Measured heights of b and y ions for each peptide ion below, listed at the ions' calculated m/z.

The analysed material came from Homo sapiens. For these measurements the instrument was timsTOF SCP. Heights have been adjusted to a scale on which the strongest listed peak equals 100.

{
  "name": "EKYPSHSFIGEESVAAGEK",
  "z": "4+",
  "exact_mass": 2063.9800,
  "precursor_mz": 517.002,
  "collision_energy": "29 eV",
  "peak_mz": [333.177, 404.214, 421.208, 475.251, 573.783, 574.320, 661.352, 702.825, 746.341, 829.384, 1089.536, 1146.558],
  "intensity": [64.6, 75.9, 54.6, 90.8, 100.0, 80.1, 39.0, 56.0, 69.5, 40.4, 13.5, 33.3],
  "annotation": ["y_3", "y_4", "b_3", "y_5", "b_10^2+", "y_6", "y_7", "b_12^2+", "b_13^2+", "b_7", "b_9", "b_10"]
}

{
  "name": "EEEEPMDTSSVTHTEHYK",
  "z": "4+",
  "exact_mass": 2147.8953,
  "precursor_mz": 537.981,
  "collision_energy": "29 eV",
  "peak_mz": [259.092, 388.135, 447.235, 458.220, 517.178, 551.270, 576.278, 594.786, 614.230, 645.310, 677.325, 702.823, 814.384, 915.432],
  "intensity": [56.6, 100.0, 63.1, 100.0, 65.2, 58.0, 46.4, 98.6, 44.9, 42.0, 7.2, 89.9, 81.2, 14.5],
  "annotation": ["b_2", "b_3", "y_3", "y_7^2+", "b_4", "y_9^2+", "y_4", "y_10^2+", "b_5", "y_11^2+", "y_5", "y_12^2+", "y_6", "y_7"]
}

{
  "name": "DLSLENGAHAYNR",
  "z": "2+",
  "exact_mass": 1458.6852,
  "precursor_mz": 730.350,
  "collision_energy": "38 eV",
  "peak_mz": [289.162, 316.150, 429.234, 452.225, 523.262, 660.321, 731.358, 788.380, 902.423, 937.437, 1031.465, 1231.581],
  "intensity": [34.5, 41.8, 34.5, 46.9, 76.3, 100.0, 89.3, 36.7, 41.8, 30.5, 48.0, 27.7],
  "annotation": ["y_2", "b_3", "b_4", "y_3", "y_4", "y_5", "y_6", "y_7", "y_8", "b_9", "y_9", "y_11"]
}

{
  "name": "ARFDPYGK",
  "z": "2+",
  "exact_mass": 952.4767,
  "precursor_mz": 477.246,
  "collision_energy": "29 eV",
  "peak_mz": [228.146, 367.198, 464.250, 490.241, 579.277, 587.294, 726.346, 750.357, 807.378],
  "intensity": [15.8, 18.1, 24.5, 100.0, 9.6, 21.6, 8.4, 14.4, 8.4],
  "annotation": ["b_2", "y_3", "y_4", "b_4", "y_5", "b_5", "y_6", "b_6", "b_7"]
}

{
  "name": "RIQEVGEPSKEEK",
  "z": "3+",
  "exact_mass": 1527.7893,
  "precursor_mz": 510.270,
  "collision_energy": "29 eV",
  "peak_mz": [270.192, 276.155, 313.685, 342.195, 359.193, 398.251, 405.198, 452.225, 501.759, 527.294, 533.293, 620.325, 626.362, 627.328, 630.309, 683.383, 691.849, 717.378, 812.426, 846.420, 903.442, 909.479, 996.511, 1002.510, 1131.553],
  "intensity": [11.0, 10.8, 11.6, 14.9, 60.0, 26.8, 27.3, 22.9, 12.1, 100.0, 16.5, 18.2, 19.3, 7.6, 8.3, 29.2, 15.8, 45.9, 36.7, 9.0, 15.2, 8.6, 5.5, 6.8, 3.3],
  "annotation": ["b_2", "y_2", "b_5^2+", "b_6^2+", "y_6^2+", "b_3", "y_3", "y_8^2+", "y_9^2+", "b_4", "y_4", "y_5", "b_5", "b_11^2+", "y_11^2+", "b_6", "b_12^2+", "y_6", "b_7", "y_7", "y_8", "b_8", "b_9", "y_9", "y_10"]
}

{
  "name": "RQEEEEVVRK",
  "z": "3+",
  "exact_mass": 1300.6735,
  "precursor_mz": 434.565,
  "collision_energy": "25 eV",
  "peak_mz": [402.282, 414.210, 501.351, 630.393, 672.295, 759.436, 801.337],
  "intensity": [41.5, 37.4, 54.4, 49.0, 100.0, 100.0, 46.9],
  "annotation": ["y_3", "b_3", "y_4", "y_5", "b_5", "y_6", "b_6"]
}

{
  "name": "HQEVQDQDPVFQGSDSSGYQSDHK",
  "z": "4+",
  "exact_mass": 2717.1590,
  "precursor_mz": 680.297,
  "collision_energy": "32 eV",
  "peak_mz": [284.172, 395.167, 399.199, 486.231, 490.707, 494.236, 539.233, 614.289, 622.294, 634.263, 698.292, 737.321, 771.826, 777.353, 834.374, 865.380, 869.887, 921.406, 980.407, 1160.491, 1267.519],
  "intensity": [63.6, 100.0, 65.1, 63.6, 73.6, 96.1, 82.2, 27.1, 68.2, 31.8, 89.2, 22.5, 95.4, 40.3, 52.7, 7.0, 79.1, 49.6, 62.0, 48.1, 28.7],
  "annotation": ["y_2", "b_3", "y_3", "y_4", "b_8^2+", "b_4", "b_9^2+", "y_5", "b_5", "y_12^2+", "y_13^2+", "b_6", "y_14^2+", "y_6", "y_7", "b_7", "y_16^2+", "y_8", "b_8", "b_21^2+", "y_12"]
}

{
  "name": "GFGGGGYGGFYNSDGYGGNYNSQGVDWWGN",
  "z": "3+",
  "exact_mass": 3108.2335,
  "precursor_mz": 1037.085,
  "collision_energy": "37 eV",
  "peak_mz": [376.162, 562.241, 596.246, 653.268, 677.268, 710.289, 776.336, 833.358, 857.358, 961.416, 1020.421, 1048.448, 1134.464, 1162.491, 1325.555],
  "intensity": [100.0, 22.2, 79.7, 65.4, 63.4, 49.7, 24.2, 55.6, 29.4, 39.9, 58.2, 30.1, 19.0, 39.9, 13.7],
  "annotation": ["y_3", "y_4", "b_7", "b_8", "y_5", "b_9", "y_6", "y_7", "b_10", "y_8", "b_11", "y_9", "b_12", "y_10", "y_11"]
}

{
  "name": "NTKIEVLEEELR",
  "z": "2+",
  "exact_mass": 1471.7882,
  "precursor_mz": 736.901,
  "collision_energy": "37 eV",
  "peak_mz": [288.203, 344.193, 457.277, 546.288, 586.320, 675.331, 685.388, 788.415, 798.472, 887.483, 1016.526, 1129.610],
  "intensity": [100.0, 65.7, 30.7, 47.4, 59.1, 30.7, 18.2, 46.0, 49.6, 26.3, 45.3, 38.0],
  "annotation": ["y_2", "b_3", "b_4", "y_4", "b_5", "y_5", "b_6", "y_6", "b_7", "y_7", "y_8", "y_9"]
}

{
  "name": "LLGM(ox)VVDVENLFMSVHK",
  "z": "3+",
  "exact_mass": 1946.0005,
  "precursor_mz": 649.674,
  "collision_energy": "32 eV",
  "peak_mz": [284.172, 301.160, 488.258, 602.313, 758.895, 832.413],
  "intensity": [15.9, 56.3, 62.3, 84.8, 100.0, 76.8],
  "annotation": ["y_2", "y_5^2+", "y_8^2+", "y_10^2+", "y_13^2+", "y_14^2+"]
}